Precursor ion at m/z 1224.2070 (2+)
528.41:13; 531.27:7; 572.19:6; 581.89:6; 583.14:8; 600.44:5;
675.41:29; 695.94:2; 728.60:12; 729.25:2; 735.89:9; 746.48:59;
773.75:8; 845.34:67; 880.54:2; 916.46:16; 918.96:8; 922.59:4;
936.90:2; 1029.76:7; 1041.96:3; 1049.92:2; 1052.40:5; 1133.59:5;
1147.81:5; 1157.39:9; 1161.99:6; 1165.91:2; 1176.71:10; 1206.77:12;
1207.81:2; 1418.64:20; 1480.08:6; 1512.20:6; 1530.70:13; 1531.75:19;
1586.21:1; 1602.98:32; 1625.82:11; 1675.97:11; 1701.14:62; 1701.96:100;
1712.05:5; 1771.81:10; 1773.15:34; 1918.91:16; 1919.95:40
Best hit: (+26)-ILVQQTLNILQQLAVAM(ox)GPNIK - about even, 40%
Observed mass: 2446.399 Da
Peak annotations:
m/z 528.41: y5
m/z 675.41: y6
m/z 729.25: y7-NH3
m/z 746.48: y7
m/z 845.34: y8
m/z 916.46: y9
m/z 1029.76: y10
m/z 1157.39: y11
m/z 1418.64: b12
m/z 1531.75: b13
m/z 1602.98: b14
m/z 1625.82: y15
m/z 1701.96: b15
m/z 1773.15: b16
m/z 1919.95: b17

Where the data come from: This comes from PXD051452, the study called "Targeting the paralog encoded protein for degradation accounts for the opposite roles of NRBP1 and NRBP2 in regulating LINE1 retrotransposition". Derived from Homo sapiens. The sample: strain: MCF-7; material: cells; extract: immunoprecipitate, in-gel trypsin digest. Proteins were subjected to digestion with trypsin. The fragment scans are low resolution (about ±0.5 m/z).